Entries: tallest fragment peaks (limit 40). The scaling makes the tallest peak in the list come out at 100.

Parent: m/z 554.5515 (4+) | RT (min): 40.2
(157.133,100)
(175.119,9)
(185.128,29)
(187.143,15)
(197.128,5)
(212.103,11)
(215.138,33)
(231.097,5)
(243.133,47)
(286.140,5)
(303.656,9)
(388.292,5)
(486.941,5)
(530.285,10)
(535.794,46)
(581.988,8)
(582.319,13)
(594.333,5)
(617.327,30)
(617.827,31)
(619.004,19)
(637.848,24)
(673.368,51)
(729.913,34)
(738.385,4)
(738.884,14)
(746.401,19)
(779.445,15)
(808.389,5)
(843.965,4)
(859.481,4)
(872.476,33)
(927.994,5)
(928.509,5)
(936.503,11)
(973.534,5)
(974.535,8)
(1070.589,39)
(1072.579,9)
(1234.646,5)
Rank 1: LTEQGEVIASKFANPEIGRR (99%)
Mods: none; Chemical formula: C96H159N29O31; Monoisotopic mass: 2214.1757 Da; Error: +0.5 ppm; Matched intensity: 39%; Bonds covered: 11 of 19; Neutral mass: 2214.177 Da; Residues the ladder does not order: L1-T2, F12-R19
Assignments:
(157.133,100) <none>
(175.119,9) <y1>
(185.128,29) <none>
(187.143,15) <a2>
(197.128,5) <b2-18>
(212.103,11) <none>
(215.138,33) <b2>
(231.097,5) <none>
(243.133,47) <none>
(286.140,5) <int GEV>
(303.656,9) <none>
(388.292,5) <none>
(486.941,5) <y13^3>
(530.285,10) <y9^2>
(535.794,46) <none>
(581.988,8) <y16^3>
(582.319,13) <y16^3 iso1>
(594.333,5) <y10^2>
(617.327,30) <none>
(617.827,31) <none>
(619.004,19) <none>
(637.848,24) <y11^2>
(673.368,51) <y12^2>
(729.913,34) <y13^2>
(738.385,4) <none>
(738.884,14) <none>
(746.401,19) <none>
(779.445,15) <y14^2>
(808.389,5) <none>
(843.965,4) <y15^2>
(859.481,4) <none>
(872.476,33) <y16^2>
(927.994,5) <y17-17^2>
(928.509,5) <none>
(936.503,11) <y17^2>
(973.534,5) <none>
(974.535,8) <none>
(1070.589,39) <none>
(1072.579,9) <none>
(1234.646,5) <none>
Probably co-isolated: AILEYPNIDQDLKK, 3+, precursor 553.97. Ions: b2 185.128, y3 388.292, y6 746.401, y7 859.481, y8 973.534

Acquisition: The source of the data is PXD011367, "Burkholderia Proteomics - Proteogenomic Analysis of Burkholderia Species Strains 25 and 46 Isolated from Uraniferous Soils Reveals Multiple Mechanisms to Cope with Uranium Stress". Sample source (organism): Burkholderia sp. H5.7(2011). Two Burkholderia strains isolated from uranium-contaminated soil were grown in microcosms with or without uranyl nitrate to study how they cope with uranium stress. Cell proteomes from treated and untreated cultures at day 1, the time of maximum uranium depletion, were compared by label-free shotgun proteomics alongside genome sequencing. Conditions of this sample: strain: SRS-46; genome: SAMN08567954; material: cells; treatment: uranyl nitrate; dose: 1000 µM uranium; time: 1 day; medium: 4 M medium with 0.04% yeast extract. Digest: trypsin. Spectra were acquired on Q Exactive.